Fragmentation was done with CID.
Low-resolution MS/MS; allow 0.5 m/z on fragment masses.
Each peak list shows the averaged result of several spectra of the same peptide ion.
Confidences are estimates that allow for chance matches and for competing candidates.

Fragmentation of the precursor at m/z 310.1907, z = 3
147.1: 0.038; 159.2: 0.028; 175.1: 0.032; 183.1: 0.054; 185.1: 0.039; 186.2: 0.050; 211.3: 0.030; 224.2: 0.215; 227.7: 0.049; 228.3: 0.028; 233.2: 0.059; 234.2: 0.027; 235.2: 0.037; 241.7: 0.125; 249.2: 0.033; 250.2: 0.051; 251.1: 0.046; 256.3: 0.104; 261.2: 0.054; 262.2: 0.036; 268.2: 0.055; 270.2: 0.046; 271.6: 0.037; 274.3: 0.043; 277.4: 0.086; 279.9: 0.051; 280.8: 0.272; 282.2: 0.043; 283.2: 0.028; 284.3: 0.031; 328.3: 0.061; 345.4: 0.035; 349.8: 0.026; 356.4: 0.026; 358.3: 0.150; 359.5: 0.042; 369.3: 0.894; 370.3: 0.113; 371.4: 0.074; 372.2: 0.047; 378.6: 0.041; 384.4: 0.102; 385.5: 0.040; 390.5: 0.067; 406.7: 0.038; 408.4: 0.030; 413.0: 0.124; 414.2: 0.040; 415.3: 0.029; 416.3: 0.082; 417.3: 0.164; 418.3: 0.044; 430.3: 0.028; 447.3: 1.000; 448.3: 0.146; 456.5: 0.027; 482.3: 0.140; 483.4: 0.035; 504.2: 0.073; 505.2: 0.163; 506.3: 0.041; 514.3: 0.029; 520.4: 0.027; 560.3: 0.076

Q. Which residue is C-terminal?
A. Residue: lysine (K).

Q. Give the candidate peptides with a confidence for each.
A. RVLLGENK
Posterior probability: 99%
Alternatives: none close

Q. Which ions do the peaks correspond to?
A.
- 147.1: y1+
- 224.2: y4++
- 241.7: b4++
- 256.3: b2+
- 261.2: y2+
- 280.8: y5++
- 369.3: b3+
- 370.3: b3+ isotope
- 447.3: y4+
- 448.3: y4+ isotope
- 482.3: b4+
- 483.4: b4+ isotope
- 560.3: y5+

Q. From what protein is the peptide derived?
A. Tryptophan biosynthesis protein TrpCF (trpC, P00909), residues 252 to 259.